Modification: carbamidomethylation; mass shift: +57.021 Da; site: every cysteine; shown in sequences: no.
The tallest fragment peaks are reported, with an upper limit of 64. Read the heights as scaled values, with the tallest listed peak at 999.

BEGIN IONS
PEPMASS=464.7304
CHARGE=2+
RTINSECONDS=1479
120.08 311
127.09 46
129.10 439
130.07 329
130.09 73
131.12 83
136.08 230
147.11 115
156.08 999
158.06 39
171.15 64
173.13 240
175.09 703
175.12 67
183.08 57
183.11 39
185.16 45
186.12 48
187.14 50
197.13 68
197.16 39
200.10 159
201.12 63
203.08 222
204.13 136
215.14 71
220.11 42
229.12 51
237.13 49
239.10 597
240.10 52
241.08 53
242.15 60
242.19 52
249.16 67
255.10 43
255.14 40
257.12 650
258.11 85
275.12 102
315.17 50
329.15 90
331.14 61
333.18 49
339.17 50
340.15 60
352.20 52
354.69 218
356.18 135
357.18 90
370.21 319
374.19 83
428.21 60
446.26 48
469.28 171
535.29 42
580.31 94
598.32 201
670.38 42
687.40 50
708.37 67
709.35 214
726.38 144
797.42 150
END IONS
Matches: {"MAQEVLTH": "high, 99%"}
Chemical formula: C39H65N11O13S; Monoisotopic mass: 927.4484 Da; Precursor error: -2.3 ppm; Protein match: Exportin-1 (XPO1, O14980); Protein's organism: Homo sapiens; Precursor neutral mass: 927.446 Da; Order not shown by the fragments: none
Labelled peaks:
| m/z | ion |
|---|---|
| 156.08 | y1 |
| 257.12 | y2 |
| 370.21 | y3 |
| 469.28 | y4 |
| 598.32 | y5 |
| 726.38 | y6 |
| 797.42 | y7 |
| 203.08 | b2 |
| 331.14 | b3 |
| 352.20 | y3-H2O |
| 580.31 | y5-H2O |
| 708.37 | y6-H2O |
| 709.35 | y6-NH3 |
| 354.69 | y6-H2O++ |
| 175.09 | a2 |
| 187.14 | int LT-CO |
| 197.13 | int LT-H2O |
| 200.10 | int AQ |
| 201.12 | int EV-CO |
| 215.14 | int LT |
| 229.12 | int EV |
| 240.10 | int QE-H2O |
| 258.11 | int QE |
| 329.15 | int AQE |
| 339.17 | int QEV-H2O |
| 357.18 | int QEV |
| 428.21 | int AQEV |

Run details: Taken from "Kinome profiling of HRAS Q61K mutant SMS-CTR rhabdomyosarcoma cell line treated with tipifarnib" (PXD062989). Organism of origin: Homo sapiens. Sample details: strain: SMS-CTR; material: rhabdomyosarcoma cell line; genotype: HRAS Q61K mutant; extract: multiplexed kinase inhibitor bead enrichment. enzyme=trypsin. These are HCD spectra acquired on Q Exactive HF.